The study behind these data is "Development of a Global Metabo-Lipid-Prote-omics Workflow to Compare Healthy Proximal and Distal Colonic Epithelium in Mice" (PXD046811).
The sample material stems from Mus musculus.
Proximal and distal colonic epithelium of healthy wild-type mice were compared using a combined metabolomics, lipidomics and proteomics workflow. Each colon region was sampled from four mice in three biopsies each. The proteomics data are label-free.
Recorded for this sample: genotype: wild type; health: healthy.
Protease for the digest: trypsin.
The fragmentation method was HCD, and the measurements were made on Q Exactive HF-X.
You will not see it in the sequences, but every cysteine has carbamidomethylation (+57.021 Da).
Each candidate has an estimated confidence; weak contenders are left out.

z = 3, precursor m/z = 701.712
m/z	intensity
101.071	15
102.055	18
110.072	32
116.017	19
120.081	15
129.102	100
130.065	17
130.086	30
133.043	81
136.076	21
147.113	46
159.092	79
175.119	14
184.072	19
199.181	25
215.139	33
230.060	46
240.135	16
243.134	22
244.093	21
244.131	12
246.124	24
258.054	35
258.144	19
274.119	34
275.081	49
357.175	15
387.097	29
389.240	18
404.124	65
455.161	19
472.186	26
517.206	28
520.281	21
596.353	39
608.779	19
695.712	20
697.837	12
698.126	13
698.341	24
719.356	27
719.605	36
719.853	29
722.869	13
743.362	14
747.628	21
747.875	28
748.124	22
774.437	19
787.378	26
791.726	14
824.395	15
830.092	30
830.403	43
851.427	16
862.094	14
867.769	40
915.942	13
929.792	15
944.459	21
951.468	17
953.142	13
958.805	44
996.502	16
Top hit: QTSQTLQLLIEHDPVPQR
P(correct): 60%
Other contenders: something unlisted, probability 40%
Fragment annotation:
  175.12 y1
  596.35 y5
  101.07 a1
  695.71 parent-H2O+++
  102.06 imm(E)
  110.07 imm(H)